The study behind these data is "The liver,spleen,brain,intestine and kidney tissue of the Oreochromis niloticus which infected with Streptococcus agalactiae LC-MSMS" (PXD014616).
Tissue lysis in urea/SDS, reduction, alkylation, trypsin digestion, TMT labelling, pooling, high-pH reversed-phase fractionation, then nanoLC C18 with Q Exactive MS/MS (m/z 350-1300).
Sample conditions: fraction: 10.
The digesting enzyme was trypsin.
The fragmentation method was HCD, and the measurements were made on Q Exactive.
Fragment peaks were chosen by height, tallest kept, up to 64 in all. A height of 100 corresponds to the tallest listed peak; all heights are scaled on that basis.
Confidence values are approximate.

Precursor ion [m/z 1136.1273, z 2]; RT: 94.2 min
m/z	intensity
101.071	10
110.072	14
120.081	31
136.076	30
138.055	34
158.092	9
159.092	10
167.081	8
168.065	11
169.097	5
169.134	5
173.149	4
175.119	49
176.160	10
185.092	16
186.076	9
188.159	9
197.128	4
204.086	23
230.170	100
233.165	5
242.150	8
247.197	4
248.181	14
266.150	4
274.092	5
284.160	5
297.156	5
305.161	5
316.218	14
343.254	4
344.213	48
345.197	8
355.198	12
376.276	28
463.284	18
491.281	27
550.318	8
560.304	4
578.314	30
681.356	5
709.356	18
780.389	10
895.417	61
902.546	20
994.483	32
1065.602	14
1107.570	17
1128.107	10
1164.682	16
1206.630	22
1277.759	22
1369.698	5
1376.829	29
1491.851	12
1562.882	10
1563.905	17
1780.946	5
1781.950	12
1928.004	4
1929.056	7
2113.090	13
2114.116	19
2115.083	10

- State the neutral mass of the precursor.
  From (m/z − 1.00728) × 2 we get 2270.240 Da.

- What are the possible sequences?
  (+229.16)-NFSMADVIVYPSVALLFR
How sure: high

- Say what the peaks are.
  y(1): 175.119
y(8): 902.546
y(9): 1065.602
y(10): 1164.682
y(11): 1277.759
y(12): 1376.829
y(13): 1491.851
y(14): 1562.882
y(16): 1780.946
b(1): 344.213
b(2): 491.281
b(3): 578.314
b(4): 709.356
b(5): 780.389
b(6): 895.417
b(7): 994.483
b(8): 1107.570
b(9): 1206.630
b(10): 1369.698
y(1)-NH3: 158.092
y(2)-NH3: 305.161
b(3)-H2O: 560.304
a(1): 316.218
a(2): 463.284
a(3): 550.318
a(4): 681.356
PS-H2O internal: 167.081
PS internal: 185.092
PSV-H2O internal: 266.150
PSV internal: 284.160
PSVA internal: 355.198
imm(F): 120.081
imm(Y): 136.076
tag ion: 230.170

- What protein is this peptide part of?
  Glutathione S-transferase rho (LOC102075633, A0A669E3P7), residues 169 to 186.

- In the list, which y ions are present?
  y1, y8, y9, y10, y11, y12, y13, y14 and y16.

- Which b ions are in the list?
  b1, b2, b3, b4, b5, b6, b7, b8, b9 and b10.